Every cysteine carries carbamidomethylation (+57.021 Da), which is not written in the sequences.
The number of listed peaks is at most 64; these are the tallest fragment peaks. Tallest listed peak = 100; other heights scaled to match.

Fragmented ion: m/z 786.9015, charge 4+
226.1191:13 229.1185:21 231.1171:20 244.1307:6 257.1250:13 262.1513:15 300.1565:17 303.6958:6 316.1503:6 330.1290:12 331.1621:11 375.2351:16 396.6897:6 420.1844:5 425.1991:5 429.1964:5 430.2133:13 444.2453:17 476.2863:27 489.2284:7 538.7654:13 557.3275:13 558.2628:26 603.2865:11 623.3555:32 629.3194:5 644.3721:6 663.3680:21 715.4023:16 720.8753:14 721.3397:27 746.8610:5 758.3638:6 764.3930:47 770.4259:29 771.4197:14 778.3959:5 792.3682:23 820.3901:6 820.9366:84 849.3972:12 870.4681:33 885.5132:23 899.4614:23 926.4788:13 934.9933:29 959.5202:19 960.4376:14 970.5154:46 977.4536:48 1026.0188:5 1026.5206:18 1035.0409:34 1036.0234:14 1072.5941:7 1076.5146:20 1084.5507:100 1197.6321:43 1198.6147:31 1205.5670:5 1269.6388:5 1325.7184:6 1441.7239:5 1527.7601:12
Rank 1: MVAQQYAGQVEAEVLSDKIGQEFFTISR
Confidence: 99%
Alternative assignments: none close
Mods: none | Elemental formula: C139H218N36O45S | Calculated monoisotopic mass: 3143.5598 Da | Precursor mass error: +5.4 ppm | Intensity explained: 80% | Bond coverage: 23 of 27 | Residues whose order the peaks leave open: M1-V2, A3-Q4, G20-Q21, S27-R28
Ions assigned:
- 229.1185: int VE
- 231.1171: b2
- 244.1307: int DK
- 257.1250: int QQ
- 262.1513: y2
- 300.1565: int VEA
- 316.1503: int LSD
- 330.1290: int EAE
- 331.1621: int SDK
- 375.2351: y3
- 429.1964: int VEAE
- 430.2133: b4
- 444.2453: int LSDK
- 476.2863: y4
- 558.2628: b5
- 623.3555: y5
- 663.3680: y11++
- 720.8753: y12++
- 721.3397: b6
- 764.3930: y13++
- 770.4259: y6
- 792.3682: b7
- 820.9366: y14++
- 849.3972: b8
- 870.4681: y15++
- 899.4614: y7
- 926.4788: y16-NH3++
- 934.9933: y16++
- 960.4376: b9-NH3
- 970.5154: y17++
- 977.4536: b9
- 1026.0188: y18-H2O++
- 1026.5206: y18-NH3++
- 1035.0409: y18++
- 1076.5146: b10
- 1084.5507: y9
- 1197.6321: y10
- 1205.5670: b11
- 1325.7184: y11
- 1527.7601: y13

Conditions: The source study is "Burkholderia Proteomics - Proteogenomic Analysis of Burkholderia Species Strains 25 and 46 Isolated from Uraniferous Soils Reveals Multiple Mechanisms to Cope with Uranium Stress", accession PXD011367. Sample organism: Burkholderia sp. H5.7(2011). The enzyme used for digestion was trypsin. Acquired on Q Exactive.